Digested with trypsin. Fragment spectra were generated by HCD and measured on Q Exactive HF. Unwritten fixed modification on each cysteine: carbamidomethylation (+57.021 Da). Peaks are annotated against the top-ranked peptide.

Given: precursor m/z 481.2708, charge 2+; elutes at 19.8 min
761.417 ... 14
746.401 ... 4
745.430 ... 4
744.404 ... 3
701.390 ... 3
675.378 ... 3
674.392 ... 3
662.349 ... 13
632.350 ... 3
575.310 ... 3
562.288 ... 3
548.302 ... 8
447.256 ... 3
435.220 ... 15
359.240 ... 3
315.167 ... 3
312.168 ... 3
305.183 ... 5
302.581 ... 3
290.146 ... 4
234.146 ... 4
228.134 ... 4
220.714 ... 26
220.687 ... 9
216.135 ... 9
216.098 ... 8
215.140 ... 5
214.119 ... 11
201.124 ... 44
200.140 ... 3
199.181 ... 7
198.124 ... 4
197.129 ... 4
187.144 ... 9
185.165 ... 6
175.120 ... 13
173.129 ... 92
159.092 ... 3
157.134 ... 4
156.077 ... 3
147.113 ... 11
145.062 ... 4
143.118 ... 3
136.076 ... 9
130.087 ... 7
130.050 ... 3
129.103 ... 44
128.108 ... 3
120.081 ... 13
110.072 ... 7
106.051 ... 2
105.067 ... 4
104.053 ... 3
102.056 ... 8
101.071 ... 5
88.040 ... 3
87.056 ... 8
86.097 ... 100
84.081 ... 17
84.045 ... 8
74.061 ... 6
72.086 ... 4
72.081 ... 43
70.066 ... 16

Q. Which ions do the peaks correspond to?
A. 106.05 y1 +S, 234.15 y2 +K, 435.22 y5 +GGS, 548.30 y6 +L, 662.35 y7 +N, 761.42 y8 +V, 201.12 b2 +SL, 88.04 y1-H2O, 216.14 y2-H2O, 173.13 a2, 145.06 GS internal, 200.14 NL-CO internal, 214.12 VN internal, 228.13 NL internal, 315.17 LGGS internal, 72.08 immonium V, 84.08 immonium K-NH3, 86.10 immonium L/I, 87.06 immonium N

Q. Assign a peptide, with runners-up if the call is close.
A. SLVNLGGSKS
Match confidence: very high

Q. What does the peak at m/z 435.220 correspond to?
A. What appears at m/z 435.220 is y5, namely the last 5 residues (GGSKS), charge 1+.